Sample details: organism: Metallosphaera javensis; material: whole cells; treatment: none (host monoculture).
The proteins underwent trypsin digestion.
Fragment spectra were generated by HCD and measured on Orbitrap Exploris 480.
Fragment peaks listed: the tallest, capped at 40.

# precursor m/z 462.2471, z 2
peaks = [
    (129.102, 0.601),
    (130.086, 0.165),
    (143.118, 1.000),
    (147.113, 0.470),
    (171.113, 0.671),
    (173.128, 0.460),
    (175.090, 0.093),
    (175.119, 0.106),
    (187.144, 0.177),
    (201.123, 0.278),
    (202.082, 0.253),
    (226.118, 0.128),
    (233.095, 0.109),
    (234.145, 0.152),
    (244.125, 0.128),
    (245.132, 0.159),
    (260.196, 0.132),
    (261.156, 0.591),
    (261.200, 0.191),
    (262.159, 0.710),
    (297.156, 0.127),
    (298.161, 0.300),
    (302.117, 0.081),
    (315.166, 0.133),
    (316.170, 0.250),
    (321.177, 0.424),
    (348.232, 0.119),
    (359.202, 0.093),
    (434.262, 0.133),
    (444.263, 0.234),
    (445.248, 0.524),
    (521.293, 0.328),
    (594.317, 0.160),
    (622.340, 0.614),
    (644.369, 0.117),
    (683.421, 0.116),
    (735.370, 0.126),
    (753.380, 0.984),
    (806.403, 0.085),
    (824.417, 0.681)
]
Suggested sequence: VAMTSLSSK
Chance of being right: 0.99
Calculated mass: 922.4794 Da
Error: +0.3 ppm
Backbone bonds with an ion: 8 of 8
Order not fixed by the main ion series: none
What each peak is: 147.11 -> y1, 234.15 -> y2, 321.18 -> y3, 434.26 -> y4, 521.29 -> y5, 622.34 -> y6, 753.38 -> y7, 824.42 -> y8, 171.11 -> b2, 129.10 -> y1-H2O, 130.09 -> y1-NH3, 735.37 -> y7-H2O, 806.40 -> y8-H2O, 143.12 -> a2, 173.13 -> internal SL-CO, 201.12 -> internal SL, 233.10 -> internal MT